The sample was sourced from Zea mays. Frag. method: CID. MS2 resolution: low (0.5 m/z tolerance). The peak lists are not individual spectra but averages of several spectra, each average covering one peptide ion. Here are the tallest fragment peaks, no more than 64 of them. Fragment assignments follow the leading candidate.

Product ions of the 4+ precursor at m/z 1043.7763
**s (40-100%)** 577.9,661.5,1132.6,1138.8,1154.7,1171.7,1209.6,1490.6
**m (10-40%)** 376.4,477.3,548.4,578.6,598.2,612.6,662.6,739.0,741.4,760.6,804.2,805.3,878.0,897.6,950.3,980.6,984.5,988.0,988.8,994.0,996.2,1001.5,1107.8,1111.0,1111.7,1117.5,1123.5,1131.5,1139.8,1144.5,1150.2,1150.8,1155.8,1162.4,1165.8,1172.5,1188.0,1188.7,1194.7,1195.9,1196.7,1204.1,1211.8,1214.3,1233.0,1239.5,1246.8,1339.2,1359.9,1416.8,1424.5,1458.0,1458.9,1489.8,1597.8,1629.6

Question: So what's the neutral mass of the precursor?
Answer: The m/z less the proton mass (1.00728), all multiplied by 4, is 4171.076 Da.

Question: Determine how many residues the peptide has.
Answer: Residues: 34.

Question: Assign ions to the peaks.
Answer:
376.4 → y1 +K[+229.1629]
477.3 → y2 +T
548.4 → y3 +A
661.5 → y4 +L
760.6 → y5 +V
897.6 → y6 +H
1194.7 → y9 +PLS
598.2 → y9^2+
1209.6 → y20^2+
612.6 → b3 +[+229.1629]-RPE
741.4 → b4 +E
1154.7 → b9
577.9 → b9^2+
739.0 → b12^2+ +QGH
878.0 → b14^2+ +MF
988.0 → b16^2+ +GY
1131.5 → b19^2+ +ATD
1195.9 → b20^2+ +E
1246.8 → b21^2+ +T
1359.9 → b23^2+ +PE
1489.8 → b25^2+ +LM[+15.9949]
1171.7 → b30^3+
1233.0 → b32^3+ +LA
662.6 → y4 iso1
1155.8 → b9 iso1

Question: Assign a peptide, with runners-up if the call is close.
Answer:
1. [+229.1629]-RPEEIGAGDQGHMFGYATDETPELM[+15.9949]PLSHVLATK[+229.1629], 98%